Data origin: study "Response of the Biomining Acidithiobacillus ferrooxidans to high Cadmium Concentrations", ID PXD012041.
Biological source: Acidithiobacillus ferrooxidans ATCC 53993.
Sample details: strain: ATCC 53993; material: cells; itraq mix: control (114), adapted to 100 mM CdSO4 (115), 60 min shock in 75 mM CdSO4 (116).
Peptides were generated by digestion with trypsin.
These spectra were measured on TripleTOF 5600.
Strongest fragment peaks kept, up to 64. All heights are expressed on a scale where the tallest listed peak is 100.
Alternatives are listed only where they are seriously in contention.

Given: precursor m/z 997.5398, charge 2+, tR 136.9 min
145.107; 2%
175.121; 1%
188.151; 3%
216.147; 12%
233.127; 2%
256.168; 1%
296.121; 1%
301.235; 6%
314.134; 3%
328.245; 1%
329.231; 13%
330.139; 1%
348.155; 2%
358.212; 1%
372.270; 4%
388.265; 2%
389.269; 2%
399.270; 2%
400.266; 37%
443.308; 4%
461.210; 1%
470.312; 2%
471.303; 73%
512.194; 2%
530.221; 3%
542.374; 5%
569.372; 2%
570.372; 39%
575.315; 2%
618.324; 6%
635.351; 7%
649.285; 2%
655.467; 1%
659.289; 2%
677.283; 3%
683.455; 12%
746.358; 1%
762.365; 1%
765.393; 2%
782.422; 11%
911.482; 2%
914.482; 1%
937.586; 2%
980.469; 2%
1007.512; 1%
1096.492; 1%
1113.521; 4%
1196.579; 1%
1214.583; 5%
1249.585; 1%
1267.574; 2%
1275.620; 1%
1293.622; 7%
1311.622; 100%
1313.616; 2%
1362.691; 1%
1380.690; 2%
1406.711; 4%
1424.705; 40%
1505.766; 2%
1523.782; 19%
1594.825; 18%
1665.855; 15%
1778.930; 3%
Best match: (itraq4)-AIAAVLPTDSEFPYSLR (near certain, 99%)
Modified residues: an iTRAQ 4-plex tag on the N-terminus | Molecular formula: C89[13C]3H144N21[15N]O27 | Calculated mass: 1993.0642 Da | Mass error: +0.4 ppm | Matched intensity: 90% | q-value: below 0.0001 | Protein's organism: Acidithiobacillus ferrooxidans | Neutral mass: 1993.065 Da | Order taken from the database: D9-E11, P13-L16
Interpreted peaks:
y1	175.121
a1	188.151
b1	216.147
a2	301.235
internal PTD	314.134
b2	329.231
internal PYS	348.155
y3-NH3	358.212
a3	372.270
b3	400.266
a4	443.308
b4	471.303
b5	570.372
y5-NH3	618.324
y5	635.351
a6	655.467
internal PTDSEF	677.283
b6	683.455
y6-NH3	765.393
y6	782.422
y8-H2O	980.469
y9-NH3	1096.492
y9	1113.521
y10-H2O	1196.579
y10	1214.583
y11-H2O	1293.622
y11	1311.622
y12-H2O	1406.711
y12	1424.705
y13-H2O	1505.766
y13	1523.782
y14	1594.825
y15	1665.855
y16	1778.930